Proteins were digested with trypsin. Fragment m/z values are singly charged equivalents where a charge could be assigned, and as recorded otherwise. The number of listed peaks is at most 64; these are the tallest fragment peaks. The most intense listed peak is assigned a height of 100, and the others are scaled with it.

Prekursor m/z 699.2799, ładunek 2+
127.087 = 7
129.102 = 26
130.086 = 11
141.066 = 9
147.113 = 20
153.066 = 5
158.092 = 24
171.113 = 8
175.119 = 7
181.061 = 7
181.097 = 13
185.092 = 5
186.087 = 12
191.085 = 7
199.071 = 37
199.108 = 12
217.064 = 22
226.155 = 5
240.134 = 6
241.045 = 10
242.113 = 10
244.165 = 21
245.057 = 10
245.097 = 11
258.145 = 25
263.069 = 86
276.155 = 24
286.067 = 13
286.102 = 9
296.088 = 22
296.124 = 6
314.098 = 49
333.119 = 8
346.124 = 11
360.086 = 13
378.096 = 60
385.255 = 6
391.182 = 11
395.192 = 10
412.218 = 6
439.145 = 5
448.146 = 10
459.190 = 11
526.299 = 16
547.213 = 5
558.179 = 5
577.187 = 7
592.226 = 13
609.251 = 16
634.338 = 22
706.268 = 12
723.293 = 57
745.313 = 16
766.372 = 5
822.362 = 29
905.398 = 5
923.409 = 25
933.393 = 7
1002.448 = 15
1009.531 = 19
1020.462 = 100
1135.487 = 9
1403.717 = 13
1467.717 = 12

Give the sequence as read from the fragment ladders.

In neutral form, the 2+ precursor at m/z 699.2799 has a mass of 1396.545 Da.

y series, read from the C-terminus, beginning at water plus a proton (19.018):
y1 147.113: +128.095 = K
y2 276.155: +129.042 = E
y3 391.182: +115.027 = D
y ion 609.251: +218.069 = maybe A + M(+15.99), or M + S; order not shown
y ion 723.293: +114.042 = N
y ion 822.362: +99.069 = V
y ion 923.409: +101.047 = T
y ion 1020.462: +97.053 = P
y ion 1135.487: +115.025 = D
Final y -> MH+: 262.07 = maybe D + M(+15.99), or M + M; order not shown

With a proton (1.007) as the starting point, the b ladder from the N-terminus reads:
b2 263.069: +262.062 = maybe D + M(+15.99), or M + M; order not shown
b3 378.096: +115.027 = D

Combined: [262.062 Da]DPTVN[218.069 Da]DEK. These steps give only the mass of each gap.

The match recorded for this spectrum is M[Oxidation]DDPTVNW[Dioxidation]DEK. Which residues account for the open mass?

262.062: M[Oxidation]D, 262.062 by calculation
218.069: W[Dioxidation], 218.069 by calculation
The peptide's calculated mass is 1396.545 Da.

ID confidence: highly likely, 90%
Ion assignments:
129.102	y1-H2O
130.086	y1-NH3
147.113	y1
171.113	internal PT-CO
181.097	internal PT-H2O
199.071	b2-CH4SO
199.108	internal PT
245.057	b2-H2O
258.145	y2-H2O
263.069	b2
276.155	y2
314.098	b3-CH4SO
333.119	internal NW[Dioxidation]
360.086	b3-H2O
378.096	b3
391.182	y3
412.218	internal PTVN
448.146	internal NW[Dioxidation]D
547.213	internal VNW[Dioxidation]D
577.187	internal NW[Dioxidation]DE
592.226	y4-NH3
609.251	y4
706.268	y5-NH3
723.293	y5
745.313	internal PTVNW[Dioxidation]D
822.362	y6
905.398	y7-H2O
923.409	y7
1002.448	y8-H2O
1020.462	y8
1135.487	y9